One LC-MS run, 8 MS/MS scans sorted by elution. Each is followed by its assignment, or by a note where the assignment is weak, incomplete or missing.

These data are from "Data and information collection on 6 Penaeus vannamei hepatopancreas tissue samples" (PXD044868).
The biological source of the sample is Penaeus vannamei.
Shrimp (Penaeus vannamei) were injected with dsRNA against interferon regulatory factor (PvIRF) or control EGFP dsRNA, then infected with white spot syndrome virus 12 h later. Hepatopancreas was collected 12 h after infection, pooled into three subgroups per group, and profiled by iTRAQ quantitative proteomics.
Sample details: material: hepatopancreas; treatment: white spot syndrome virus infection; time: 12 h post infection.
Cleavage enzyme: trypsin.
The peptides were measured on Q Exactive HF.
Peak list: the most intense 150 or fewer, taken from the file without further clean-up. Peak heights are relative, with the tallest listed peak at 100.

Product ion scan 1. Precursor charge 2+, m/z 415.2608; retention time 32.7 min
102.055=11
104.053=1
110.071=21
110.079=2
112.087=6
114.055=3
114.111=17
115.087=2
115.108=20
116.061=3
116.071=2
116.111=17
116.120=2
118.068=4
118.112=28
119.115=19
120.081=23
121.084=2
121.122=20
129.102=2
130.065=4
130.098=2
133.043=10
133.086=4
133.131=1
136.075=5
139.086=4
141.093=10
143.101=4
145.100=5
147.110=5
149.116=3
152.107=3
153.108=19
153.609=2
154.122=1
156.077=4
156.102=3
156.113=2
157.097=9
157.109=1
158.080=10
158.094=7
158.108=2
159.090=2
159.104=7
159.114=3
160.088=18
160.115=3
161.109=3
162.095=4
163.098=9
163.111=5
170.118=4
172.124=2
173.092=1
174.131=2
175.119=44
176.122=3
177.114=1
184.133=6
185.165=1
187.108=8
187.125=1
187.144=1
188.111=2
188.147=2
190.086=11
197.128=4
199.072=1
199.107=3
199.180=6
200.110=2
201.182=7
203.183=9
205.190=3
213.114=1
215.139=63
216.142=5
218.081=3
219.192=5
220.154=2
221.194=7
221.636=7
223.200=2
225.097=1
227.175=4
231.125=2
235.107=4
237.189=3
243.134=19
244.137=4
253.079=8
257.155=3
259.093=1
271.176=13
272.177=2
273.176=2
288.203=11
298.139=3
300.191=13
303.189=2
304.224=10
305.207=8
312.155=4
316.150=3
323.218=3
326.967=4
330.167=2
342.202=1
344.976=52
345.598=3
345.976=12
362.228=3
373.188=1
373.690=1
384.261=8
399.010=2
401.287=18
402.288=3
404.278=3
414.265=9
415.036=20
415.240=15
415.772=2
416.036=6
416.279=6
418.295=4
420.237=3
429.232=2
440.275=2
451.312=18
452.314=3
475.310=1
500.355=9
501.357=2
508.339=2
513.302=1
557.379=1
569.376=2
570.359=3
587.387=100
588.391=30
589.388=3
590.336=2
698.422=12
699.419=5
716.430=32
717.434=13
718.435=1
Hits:
1. LESVLIR, very strong, 98%
Error: +0.2 ppm
Peaks accounted for:
m/z 102.055: E immonium
m/z 112.087: R-NH3 immonium
m/z 114.111: tag reporter
m/z 115.108: tag reporter
m/z 116.111: tag reporter
m/z 116.120: tag reporter
m/z 118.112: tag reporter
m/z 119.115: tag reporter
m/z 121.122: tag reporter
m/z 157.109: y_1-H2O
m/z 158.094: y_1-NH3
m/z 159.114: int SV-CO
m/z 175.119: y_1
m/z 176.122: y_1 13C
m/z 187.108: int SV
m/z 188.111: int SV 13C
m/z 199.180: int LI-CO
m/z 215.139: a_2
m/z 216.142: a_2 13C
m/z 227.175: int LI
m/z 243.134: b_2
m/z 244.137: b_2 13C
m/z 271.176: y_2-NH3
m/z 272.177: y_2-NH3 13C
m/z 288.203: y_2
m/z 298.139: int ESV-H2O
m/z 300.191: int SVL
m/z 312.155: b_3-H2O
m/z 316.150: int ESV
m/z 330.167: b_3
m/z 384.261: y_3-NH3
m/z 401.287: y_3
m/z 402.288: y_3 13C
m/z 429.232: b_4
m/z 500.355: y_4
m/z 501.357: y_4 13C
m/z 569.376: y_5-H2O
m/z 570.359: y_5-NH3
m/z 587.387: y_5
m/z 588.391: y_5 13C
m/z 589.388: y_5 13C2
m/z 698.422: y_6-H2O
m/z 699.419: y_6-H2O 13C
m/z 716.430: y_6
m/z 717.434: y_6 13C
m/z 718.435: y_6 13C2

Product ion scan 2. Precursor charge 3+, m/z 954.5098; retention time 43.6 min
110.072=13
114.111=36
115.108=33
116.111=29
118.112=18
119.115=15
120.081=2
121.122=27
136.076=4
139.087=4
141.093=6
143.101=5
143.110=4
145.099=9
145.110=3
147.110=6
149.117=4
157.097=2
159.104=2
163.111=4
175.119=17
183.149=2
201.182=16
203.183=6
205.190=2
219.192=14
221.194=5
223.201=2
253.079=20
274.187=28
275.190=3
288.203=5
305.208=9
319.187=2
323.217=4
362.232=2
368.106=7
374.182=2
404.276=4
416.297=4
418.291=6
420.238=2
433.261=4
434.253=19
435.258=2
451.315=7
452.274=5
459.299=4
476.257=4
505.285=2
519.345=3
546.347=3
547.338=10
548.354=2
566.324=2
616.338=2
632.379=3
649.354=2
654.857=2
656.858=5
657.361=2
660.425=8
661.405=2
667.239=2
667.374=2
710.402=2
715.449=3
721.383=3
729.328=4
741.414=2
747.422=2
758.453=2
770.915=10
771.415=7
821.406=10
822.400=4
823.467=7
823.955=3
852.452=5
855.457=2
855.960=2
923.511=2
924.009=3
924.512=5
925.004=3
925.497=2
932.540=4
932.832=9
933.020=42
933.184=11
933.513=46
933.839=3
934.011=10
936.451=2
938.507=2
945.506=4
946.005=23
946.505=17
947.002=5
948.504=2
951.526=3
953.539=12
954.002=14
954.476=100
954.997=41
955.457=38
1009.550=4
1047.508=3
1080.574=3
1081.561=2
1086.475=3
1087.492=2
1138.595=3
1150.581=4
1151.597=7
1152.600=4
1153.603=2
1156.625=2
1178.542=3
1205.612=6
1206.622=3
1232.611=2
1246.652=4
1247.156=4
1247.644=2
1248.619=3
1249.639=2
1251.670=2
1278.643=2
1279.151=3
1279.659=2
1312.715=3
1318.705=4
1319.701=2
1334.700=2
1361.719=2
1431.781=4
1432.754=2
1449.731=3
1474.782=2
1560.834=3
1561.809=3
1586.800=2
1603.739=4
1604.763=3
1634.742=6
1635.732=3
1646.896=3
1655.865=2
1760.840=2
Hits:
1. [iTRAQ8plex]-FGGTANVEAPLTM[Oxidation]IEGEESRK[iTRAQ8plex] with an M+1 precursor, moderate, 70%
2. [iTRAQ8plex]-FGGTANVEAP[Oxidation]LTMIEGEESRK[iTRAQ8plex] with an M+1 precursor, very weak, 10%
Peaks accounted for (first sequence):
m/z 114.111: tag reporter
m/z 115.108: tag reporter
m/z 116.111: tag reporter
m/z 118.112: tag reporter
m/z 119.115: tag reporter
m/z 121.122: tag reporter
m/z 451.315: y_1
m/z 452.274: b_1
m/z 505.285: y_6^2+
m/z 566.324: b_3
m/z 649.354: b_4-H2O
m/z 667.374: b_4
m/z 852.452: b_6
m/z 855.457: y_12^2+
m/z 855.960: y_12^2+ 13C
m/z 932.832: prec-CH4SO^3+
m/z 948.504: prec-NH3^3+
m/z 951.526: b_7
m/z 1009.550: y_6
m/z 1080.574: b_8
m/z 1138.595: y_7
m/z 1151.597: b_9
m/z 1152.600: b_9 13C
m/z 1153.603: b_9 13C2
m/z 1205.612: b_20^2+
m/z 1251.670: y_8
m/z 1361.719: b_11

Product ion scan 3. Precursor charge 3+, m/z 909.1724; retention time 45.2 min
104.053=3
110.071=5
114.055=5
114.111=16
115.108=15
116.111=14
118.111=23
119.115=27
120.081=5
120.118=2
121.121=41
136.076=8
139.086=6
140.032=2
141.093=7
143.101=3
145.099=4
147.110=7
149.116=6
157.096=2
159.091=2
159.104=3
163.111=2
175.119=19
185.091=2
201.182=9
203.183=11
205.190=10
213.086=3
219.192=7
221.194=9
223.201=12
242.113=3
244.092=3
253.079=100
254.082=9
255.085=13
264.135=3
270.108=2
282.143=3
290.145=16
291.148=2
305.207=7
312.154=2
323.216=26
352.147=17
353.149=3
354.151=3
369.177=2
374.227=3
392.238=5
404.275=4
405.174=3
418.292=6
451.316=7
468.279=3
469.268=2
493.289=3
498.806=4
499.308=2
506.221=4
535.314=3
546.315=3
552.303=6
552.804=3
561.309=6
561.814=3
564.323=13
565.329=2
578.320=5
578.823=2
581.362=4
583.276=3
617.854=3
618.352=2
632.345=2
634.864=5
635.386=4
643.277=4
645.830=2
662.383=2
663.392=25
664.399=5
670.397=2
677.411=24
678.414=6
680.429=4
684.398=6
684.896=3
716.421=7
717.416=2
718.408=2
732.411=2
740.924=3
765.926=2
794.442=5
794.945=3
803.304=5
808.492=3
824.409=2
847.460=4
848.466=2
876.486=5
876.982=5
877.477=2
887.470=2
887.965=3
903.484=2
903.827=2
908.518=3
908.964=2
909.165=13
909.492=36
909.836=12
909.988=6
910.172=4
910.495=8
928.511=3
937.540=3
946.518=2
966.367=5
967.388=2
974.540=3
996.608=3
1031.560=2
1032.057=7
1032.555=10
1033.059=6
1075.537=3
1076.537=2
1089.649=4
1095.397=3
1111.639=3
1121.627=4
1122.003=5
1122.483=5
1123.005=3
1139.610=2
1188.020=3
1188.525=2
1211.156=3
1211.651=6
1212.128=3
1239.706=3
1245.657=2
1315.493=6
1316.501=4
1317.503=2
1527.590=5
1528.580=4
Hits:
1. [iTRAQ8plex]-STAVPVN[Deamidated]GVDQLQDFELK[iTRAQ8plex]R, strong, 95%
Error: +1.7 ppm
Source protein: Putative cadherin-23-like (C7M84_004532, A0A3R7QF57)
Organism: Penaeus vannamei
Peaks accounted for:
m/z 114.111: tag reporter
m/z 115.108: tag reporter
m/z 116.111: tag reporter
m/z 118.111: tag reporter
m/z 119.115: tag reporter
m/z 120.118: tag reporter
m/z 121.121: tag reporter
m/z 175.119: y_1
m/z 392.238: b_1
m/z 493.289: b_2
m/z 498.806: y_5^2+
m/z 499.308: y_5^2+ 13C
m/z 546.315: b_3-H2O
m/z 564.323: b_3
m/z 565.329: b_3 13C
m/z 663.392: b_4
m/z 664.399: b_4 13C
m/z 732.411: y_9-NH3^2+
m/z 740.924: y_9^2+
m/z 876.486: y_12^2+
m/z 876.982: y_12^2+ 13C
m/z 877.477: y_12^2+ 13C2
m/z 903.484: prec-NH3^3+
m/z 909.165: prec^3+
m/z 909.492: prec^3+ 13C
m/z 974.540: b_7
m/z 996.608: y_5
m/z 1031.560: b_8
m/z 1032.057: y_15^2+
m/z 1032.555: y_15^2+ 13C
m/z 1033.059: y_15^2+ 13C2
m/z 1111.639: y_6
m/z 1239.706: y_7
m/z 1245.657: b_10

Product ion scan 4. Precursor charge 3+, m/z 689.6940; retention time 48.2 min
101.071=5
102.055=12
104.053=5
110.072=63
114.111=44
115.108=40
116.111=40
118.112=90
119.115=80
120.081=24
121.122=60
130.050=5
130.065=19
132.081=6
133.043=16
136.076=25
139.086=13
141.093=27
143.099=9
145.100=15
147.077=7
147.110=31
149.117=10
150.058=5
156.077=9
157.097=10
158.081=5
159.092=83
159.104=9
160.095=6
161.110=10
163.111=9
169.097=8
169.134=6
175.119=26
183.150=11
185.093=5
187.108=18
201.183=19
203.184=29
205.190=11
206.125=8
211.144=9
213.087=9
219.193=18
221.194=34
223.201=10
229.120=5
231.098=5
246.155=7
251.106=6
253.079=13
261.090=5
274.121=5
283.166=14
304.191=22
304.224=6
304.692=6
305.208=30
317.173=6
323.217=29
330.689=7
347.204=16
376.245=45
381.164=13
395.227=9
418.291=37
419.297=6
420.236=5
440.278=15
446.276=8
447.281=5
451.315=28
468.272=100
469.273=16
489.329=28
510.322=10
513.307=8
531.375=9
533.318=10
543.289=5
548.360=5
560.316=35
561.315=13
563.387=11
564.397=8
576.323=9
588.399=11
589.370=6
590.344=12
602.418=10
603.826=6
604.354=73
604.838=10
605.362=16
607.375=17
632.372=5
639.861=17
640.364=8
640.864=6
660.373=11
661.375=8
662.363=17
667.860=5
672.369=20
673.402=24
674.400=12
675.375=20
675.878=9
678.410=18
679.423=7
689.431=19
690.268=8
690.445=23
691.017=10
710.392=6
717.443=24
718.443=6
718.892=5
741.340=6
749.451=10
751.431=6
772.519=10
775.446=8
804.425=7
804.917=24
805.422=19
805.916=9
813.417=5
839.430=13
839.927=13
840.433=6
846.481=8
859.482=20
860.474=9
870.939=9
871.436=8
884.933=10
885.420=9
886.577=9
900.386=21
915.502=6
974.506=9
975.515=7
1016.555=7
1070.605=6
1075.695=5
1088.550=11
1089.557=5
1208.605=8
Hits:
1. [iTRAQ8plex]-YPIATENDWINVTAR, moderate, 75%
Peaks accounted for:
m/z 102.055: E immonium
m/z 114.111: tag reporter
m/z 115.108: tag reporter
m/z 116.111: tag reporter
m/z 118.112: tag reporter
m/z 119.115: tag reporter
m/z 121.122: tag reporter
m/z 136.076: Y immonium
m/z 159.092: W immonium
m/z 160.095: W immonium 13C
m/z 175.119: y_1
m/z 246.155: y_2
m/z 347.204: y_3
m/z 440.278: a_1
m/z 446.276: y_4
m/z 447.281: y_4 13C
m/z 468.272: b_1
m/z 469.273: b_1 13C
m/z 543.289: y_5-NH3
m/z 560.316: y_5
m/z 561.315: y_5 13C
m/z 673.402: y_6
m/z 674.400: y_6 13C
m/z 678.410: b_3
m/z 749.451: b_4
m/z 859.482: y_7
m/z 974.506: y_8
m/z 975.515: y_8 13C
m/z 1088.550: y_9
m/z 1089.557: y_9 13C
m/z 1208.605: b_8

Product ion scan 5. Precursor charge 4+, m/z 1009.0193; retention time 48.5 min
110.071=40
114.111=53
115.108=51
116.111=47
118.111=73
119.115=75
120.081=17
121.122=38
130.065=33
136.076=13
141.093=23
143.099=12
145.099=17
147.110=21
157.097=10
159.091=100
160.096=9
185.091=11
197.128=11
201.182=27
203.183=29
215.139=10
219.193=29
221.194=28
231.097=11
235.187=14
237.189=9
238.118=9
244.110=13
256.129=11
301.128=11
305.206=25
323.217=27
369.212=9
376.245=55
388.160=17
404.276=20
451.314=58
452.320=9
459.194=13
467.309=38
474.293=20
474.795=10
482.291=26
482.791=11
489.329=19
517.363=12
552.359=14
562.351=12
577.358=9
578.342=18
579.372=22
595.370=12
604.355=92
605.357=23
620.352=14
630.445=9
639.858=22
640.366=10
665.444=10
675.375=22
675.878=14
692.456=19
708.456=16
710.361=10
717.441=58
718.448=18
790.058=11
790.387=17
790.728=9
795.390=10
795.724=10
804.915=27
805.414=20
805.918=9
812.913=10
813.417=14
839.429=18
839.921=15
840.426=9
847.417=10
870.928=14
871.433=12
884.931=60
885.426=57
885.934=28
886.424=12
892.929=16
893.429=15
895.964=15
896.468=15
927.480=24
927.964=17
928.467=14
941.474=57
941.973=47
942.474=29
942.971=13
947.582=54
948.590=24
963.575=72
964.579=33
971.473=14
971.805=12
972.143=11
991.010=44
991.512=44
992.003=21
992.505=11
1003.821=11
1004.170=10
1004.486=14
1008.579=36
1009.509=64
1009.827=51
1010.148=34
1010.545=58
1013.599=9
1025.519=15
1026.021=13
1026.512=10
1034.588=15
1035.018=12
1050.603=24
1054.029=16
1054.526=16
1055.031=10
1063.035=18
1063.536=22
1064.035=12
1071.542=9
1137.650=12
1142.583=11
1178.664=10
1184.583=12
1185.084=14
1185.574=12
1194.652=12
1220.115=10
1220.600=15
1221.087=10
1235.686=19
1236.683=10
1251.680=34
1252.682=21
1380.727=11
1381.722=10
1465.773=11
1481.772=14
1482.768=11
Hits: no peptide assigned

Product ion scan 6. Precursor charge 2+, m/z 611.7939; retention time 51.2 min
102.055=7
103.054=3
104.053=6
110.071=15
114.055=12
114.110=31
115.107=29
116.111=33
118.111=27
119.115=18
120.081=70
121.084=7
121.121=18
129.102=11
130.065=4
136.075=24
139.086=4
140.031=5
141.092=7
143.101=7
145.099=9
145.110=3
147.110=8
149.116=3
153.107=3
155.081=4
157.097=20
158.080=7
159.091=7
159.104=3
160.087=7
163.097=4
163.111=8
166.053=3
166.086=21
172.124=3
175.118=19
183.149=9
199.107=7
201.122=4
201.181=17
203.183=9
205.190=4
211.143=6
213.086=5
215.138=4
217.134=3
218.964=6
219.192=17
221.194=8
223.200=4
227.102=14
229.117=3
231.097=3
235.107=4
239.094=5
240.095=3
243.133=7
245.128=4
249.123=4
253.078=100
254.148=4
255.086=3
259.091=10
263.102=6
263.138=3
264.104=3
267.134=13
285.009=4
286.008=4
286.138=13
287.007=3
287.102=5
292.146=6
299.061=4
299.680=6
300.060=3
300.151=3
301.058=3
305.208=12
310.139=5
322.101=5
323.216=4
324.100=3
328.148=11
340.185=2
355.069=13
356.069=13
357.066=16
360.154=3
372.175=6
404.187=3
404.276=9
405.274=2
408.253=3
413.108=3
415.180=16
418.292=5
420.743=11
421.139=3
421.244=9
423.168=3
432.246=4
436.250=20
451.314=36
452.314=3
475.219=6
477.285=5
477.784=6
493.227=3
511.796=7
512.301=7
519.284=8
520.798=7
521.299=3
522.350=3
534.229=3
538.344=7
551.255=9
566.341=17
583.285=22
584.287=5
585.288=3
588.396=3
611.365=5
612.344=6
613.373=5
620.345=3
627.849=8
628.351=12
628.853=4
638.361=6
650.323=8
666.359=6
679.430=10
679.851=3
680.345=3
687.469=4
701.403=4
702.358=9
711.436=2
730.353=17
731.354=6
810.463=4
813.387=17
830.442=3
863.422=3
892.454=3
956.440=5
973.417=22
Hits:
1. [iTRAQ8plex]-MM[Oxidation]FPETF, weak, 60%
Peaks accounted for:
m/z 102.055: E immonium
m/z 104.053: M immonium
m/z 114.110: tag reporter
m/z 115.107: tag reporter
m/z 116.111: tag reporter
m/z 118.111: tag reporter
m/z 119.115: tag reporter
m/z 121.121: tag reporter
m/z 166.086: y_1
m/z 249.123: y_2-H2O
m/z 267.134: y_2
m/z 305.208: whole tag
m/z 408.253: a_1
m/z 436.250: b_1
m/z 475.219: y_4-H2O
m/z 493.227: y_4
m/z 519.284: b_2-CH4SO
m/z 583.285: b_2
m/z 584.287: b_2 13C
m/z 585.288: b_2 13C2
m/z 666.359: b_3-CH4SO
m/z 702.358: a_3
m/z 730.353: b_3
m/z 731.354: b_3 13C
m/z 892.454: b_5-CH4SO
m/z 956.440: b_5

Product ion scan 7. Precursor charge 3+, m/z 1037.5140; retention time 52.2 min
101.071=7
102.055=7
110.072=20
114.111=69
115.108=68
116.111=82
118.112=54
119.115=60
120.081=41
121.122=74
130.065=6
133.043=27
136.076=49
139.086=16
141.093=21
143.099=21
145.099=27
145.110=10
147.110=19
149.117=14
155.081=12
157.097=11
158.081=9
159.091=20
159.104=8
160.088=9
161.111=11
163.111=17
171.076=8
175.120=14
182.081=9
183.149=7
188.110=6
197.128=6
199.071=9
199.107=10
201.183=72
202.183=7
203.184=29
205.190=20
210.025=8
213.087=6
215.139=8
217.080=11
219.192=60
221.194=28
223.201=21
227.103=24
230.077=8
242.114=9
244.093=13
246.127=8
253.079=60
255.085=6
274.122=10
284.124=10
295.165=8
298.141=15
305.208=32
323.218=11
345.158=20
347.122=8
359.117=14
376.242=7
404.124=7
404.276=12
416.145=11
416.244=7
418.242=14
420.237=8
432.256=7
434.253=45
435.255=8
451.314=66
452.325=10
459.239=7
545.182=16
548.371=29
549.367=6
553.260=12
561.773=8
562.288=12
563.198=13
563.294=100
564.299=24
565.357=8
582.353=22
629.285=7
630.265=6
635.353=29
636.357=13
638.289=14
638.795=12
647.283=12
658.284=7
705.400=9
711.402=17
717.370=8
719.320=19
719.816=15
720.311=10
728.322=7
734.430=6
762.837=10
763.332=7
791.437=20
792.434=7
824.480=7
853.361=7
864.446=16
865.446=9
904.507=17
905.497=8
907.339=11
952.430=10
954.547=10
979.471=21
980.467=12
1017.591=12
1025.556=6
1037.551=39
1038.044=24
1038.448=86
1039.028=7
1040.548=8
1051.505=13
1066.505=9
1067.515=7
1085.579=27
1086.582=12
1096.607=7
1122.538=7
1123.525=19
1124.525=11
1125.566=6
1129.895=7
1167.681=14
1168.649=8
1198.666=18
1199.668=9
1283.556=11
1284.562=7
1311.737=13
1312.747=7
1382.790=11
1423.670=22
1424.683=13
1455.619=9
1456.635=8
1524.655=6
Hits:
1. [iTRAQ8plex]-EEPGFDSGC[Carbamidomethyl]TAC[Carbamidomethyl]LALIK[iTRAQ8plex]DNELY, very strong, 99%
Error: +0.1 ppm
Source protein: protein-serine/threonine phosphatase (C7M84_001877, A0A423TSF8)
Organism: Penaeus vannamei
Termini: one end was not made by the enzyme
Peaks accounted for:
m/z 102.055: E immonium
m/z 114.111: tag reporter
m/z 115.108: tag reporter
m/z 116.111: tag reporter
m/z 118.112: tag reporter
m/z 119.115: tag reporter
m/z 121.122: tag reporter
m/z 133.043: C(cam) immonium
m/z 136.076: Y immonium
m/z 182.081: y_1
m/z 284.124: int EPG
m/z 295.165: y_2
m/z 345.158: int AC[Carbamidomethyl]L
m/z 359.117: int DNE
m/z 434.253: b_1
m/z 435.255: b_1 13C
m/z 563.294: b_2
m/z 564.299: b_2 13C
m/z 717.370: b_4
m/z 864.446: b_5
m/z 865.446: b_5 13C
m/z 905.497: y_13-H2O^2+
m/z 979.471: b_6
m/z 980.467: b_6 13C
m/z 1066.505: b_7
m/z 1067.515: b_7 13C
m/z 1085.579: y_6
m/z 1086.582: y_6 13C
m/z 1123.525: b_8
m/z 1124.525: b_8 13C
m/z 1198.666: y_7
m/z 1199.668: y_7 13C
m/z 1283.556: b_9
m/z 1284.562: b_9 13C
m/z 1311.737: y_8
m/z 1312.747: y_8 13C
m/z 1382.790: y_9
m/z 1455.619: b_11
m/z 1456.635: b_11 13C

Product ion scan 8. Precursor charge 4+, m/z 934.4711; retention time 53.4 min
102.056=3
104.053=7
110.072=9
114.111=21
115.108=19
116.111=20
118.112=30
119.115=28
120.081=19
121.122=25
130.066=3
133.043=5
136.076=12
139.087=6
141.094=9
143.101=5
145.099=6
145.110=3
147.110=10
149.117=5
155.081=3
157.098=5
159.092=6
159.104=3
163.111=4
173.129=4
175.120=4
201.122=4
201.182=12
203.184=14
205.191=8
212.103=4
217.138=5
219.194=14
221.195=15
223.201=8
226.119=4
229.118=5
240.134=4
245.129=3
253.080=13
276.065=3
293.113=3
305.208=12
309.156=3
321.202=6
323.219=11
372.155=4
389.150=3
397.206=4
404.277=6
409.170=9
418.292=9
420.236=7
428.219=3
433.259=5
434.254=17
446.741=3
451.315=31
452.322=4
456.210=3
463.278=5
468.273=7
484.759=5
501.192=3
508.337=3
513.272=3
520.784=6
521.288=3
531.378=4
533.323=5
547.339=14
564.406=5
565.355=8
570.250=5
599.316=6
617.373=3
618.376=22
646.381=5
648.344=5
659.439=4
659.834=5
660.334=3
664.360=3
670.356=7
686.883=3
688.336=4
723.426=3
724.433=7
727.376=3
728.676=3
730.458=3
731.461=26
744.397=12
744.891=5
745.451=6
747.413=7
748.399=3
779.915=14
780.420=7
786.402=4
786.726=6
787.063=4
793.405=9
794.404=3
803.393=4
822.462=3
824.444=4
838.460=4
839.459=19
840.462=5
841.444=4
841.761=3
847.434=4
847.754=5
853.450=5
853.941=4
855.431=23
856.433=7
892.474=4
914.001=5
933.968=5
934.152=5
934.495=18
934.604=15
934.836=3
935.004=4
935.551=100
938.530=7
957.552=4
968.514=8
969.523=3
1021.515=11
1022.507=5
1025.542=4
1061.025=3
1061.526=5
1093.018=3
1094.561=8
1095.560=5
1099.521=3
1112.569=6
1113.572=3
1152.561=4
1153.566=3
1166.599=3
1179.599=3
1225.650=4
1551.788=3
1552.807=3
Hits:
1. [iTRAQ8plex]-YMAGQIGSILDC[Carbamidomethyl]PGATENPNSSDLVDC[Carbamidomethyl]LK[iTRAQ8plex] with an M+1 precursor, moderate, 80%
2. [iTRAQ8plex]-YMAGQIGSILDC[Carbamidomethyl]PGATEN[Deamidated]PNSSDLVDC[Carbamidomethyl]LK[iTRAQ8plex], very weak, 15%
Peaks accounted for (first sequence):
m/z 102.056: E immonium
m/z 104.053: M immonium
m/z 114.111: tag reporter
m/z 115.108: tag reporter
m/z 116.111: tag reporter
m/z 118.112: tag reporter
m/z 119.115: tag reporter
m/z 121.122: tag reporter
m/z 133.043: C(cam) immonium
m/z 136.076: Y immonium
m/z 226.119: int PGA
m/z 389.150: int LDC[Carbamidomethyl]
m/z 420.236: y_4^2+
m/z 451.315: y_1
m/z 452.322: y_1 13C
m/z 456.210: int PGATE
m/z 468.273: b_1
m/z 501.192: int PNSSD
m/z 564.406: y_2
m/z 570.250: int PGATEN
m/z 599.316: b_2
m/z 670.356: b_3
m/z 724.433: y_3
m/z 727.376: b_4
m/z 839.459: y_4
m/z 840.462: y_4 13C
m/z 855.431: b_5
m/z 856.433: b_5 13C
m/z 938.530: y_5
m/z 968.514: b_6
m/z 969.523: b_6 13C
m/z 1025.542: b_7
m/z 1061.025: y_17^2+
m/z 1061.526: y_17^2+ 13C
m/z 1094.561: b_8-H2O
m/z 1095.560: b_8-H2O 13C
m/z 1112.569: b_8
m/z 1113.572: b_8 13C
m/z 1225.650: b_9
m/z 1551.788: y_11